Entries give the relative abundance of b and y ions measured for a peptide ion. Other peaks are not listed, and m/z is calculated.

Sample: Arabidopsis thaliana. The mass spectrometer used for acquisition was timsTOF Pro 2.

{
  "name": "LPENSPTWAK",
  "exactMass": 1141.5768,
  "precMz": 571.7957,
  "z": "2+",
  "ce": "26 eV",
  "mz": [1029.500, 932.447, 803.405, 739.362, 689.362, 602.330, 541.262],
  "y": [42, 44, 59, 100, 54, 50, 52],
  "annotation": ["y9", "y8", "y7", "b7", "y6", "y5", "b5"]
}

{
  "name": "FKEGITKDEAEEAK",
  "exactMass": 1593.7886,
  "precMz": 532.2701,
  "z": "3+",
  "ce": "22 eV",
  "mz": [1190.590, 791.342, 724.367, 689.330, 676.366, 660.320, 595.799, 575.319, 510.746, 476.235, 405.213, 402.734, 347.193, 276.171],
  "y": [35, 65, 39, 41, 67, 59, 49, 40, 100, 32, 43, 64, 29, 53],
  "annotation": ["y11", "y7", "y13^2", "b12^2", "b6", "y12^2", "y11^2", "b5", "y9^2", "y4", "b3", "b7^2", "y3", "b2"]
}

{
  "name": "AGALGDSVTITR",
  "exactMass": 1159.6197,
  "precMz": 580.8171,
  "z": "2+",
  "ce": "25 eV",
  "mz": [1032.568, 986.515, 961.531, 885.468, 848.447, 791.426, 772.384, 676.399, 671.336, 589.367, 572.267, 490.298, 485.235, 389.251, 370.208, 313.187, 276.167, 200.103],
  "y": [10, 4, 34, 11, 100, 41, 17, 52, 22, 28, 19, 23, 28, 17, 16, 14, 26, 7],
  "annotation": ["y10", "b11", "y9", "b10", "y8", "y7", "b9", "y6", "b8", "y5", "b7", "y4", "b6", "y3", "b5", "b4", "y2", "b3"]
}